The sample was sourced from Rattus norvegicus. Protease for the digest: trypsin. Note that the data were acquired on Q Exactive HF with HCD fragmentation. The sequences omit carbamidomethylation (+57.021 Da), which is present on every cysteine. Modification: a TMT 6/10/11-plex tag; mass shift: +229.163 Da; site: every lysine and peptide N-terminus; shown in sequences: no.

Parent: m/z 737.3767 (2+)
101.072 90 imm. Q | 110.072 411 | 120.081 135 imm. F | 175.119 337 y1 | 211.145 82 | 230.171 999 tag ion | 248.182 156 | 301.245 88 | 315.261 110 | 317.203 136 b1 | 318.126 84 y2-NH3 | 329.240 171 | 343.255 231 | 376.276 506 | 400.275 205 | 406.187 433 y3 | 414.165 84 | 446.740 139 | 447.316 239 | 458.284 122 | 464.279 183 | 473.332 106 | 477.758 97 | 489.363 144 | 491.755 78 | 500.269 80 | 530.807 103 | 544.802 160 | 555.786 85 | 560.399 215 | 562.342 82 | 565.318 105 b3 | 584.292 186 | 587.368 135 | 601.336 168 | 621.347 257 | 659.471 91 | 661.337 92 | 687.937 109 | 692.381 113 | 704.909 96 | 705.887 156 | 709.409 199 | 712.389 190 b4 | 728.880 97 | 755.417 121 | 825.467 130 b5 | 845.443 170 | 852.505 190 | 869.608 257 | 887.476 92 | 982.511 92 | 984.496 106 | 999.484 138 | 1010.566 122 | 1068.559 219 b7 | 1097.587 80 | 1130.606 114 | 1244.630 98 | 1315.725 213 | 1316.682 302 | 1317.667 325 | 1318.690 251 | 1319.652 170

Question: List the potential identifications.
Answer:
* SFTFLQDACR: 99%
Probably mixed in: IDICNHQGATPLVLAK, charge 3, m/z 736.76; its peaks: y1 376.28, y2 447.32, b2 458.28, y3 560.40, y4 659.47, b5 845.44, y6 869.61